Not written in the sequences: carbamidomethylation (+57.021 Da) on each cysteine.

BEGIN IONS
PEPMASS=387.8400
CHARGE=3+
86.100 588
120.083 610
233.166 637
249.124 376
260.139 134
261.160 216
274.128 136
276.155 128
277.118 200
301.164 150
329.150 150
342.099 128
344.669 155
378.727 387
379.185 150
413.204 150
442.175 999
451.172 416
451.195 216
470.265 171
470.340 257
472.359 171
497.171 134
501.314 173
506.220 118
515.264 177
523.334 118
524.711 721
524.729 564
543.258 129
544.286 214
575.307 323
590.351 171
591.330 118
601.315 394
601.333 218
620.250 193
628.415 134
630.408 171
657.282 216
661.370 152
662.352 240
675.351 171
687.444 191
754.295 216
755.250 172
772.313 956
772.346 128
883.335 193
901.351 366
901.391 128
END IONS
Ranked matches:
1. LFEDDEHEK (0.99)
Calculated monoisotopic mass: 1160.4986 Da; Precursor mass error: -0.4 ppm; Intensity explained: 48%; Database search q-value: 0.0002; Protein match: PALM2-AKAP2 fusion protein (PALM2AKAP2, Q9Y2D5); Precursor neutral mass: 1160.498 Da
Matched peaks:
| m/z | ion |
|---|---|
| 120.083 | Imm-F |
| 233.166 | a(2) |
| 249.124 | int FE-CO |
| 261.160 | b(2) |
| 276.155 | y(2) |
| 277.118 | int FE |
| 329.150 | y(5)²⁺ |
| 442.175 | y(7)-H2O²⁺ |
| 451.172 | y(7)²⁺ |
| 524.711 | y(8)²⁺ |
| 620.250 | b(5) |
| 657.282 | y(5) |
| 754.295 | y(6)-H2O |
| 772.313 | y(6) |
| 883.335 | y(7)-H2O |
| 901.351 | y(7) |

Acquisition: Sample source (organism): Homo sapiens. Proteolytic enzyme: trypsin. Run on TripleTOF 5600.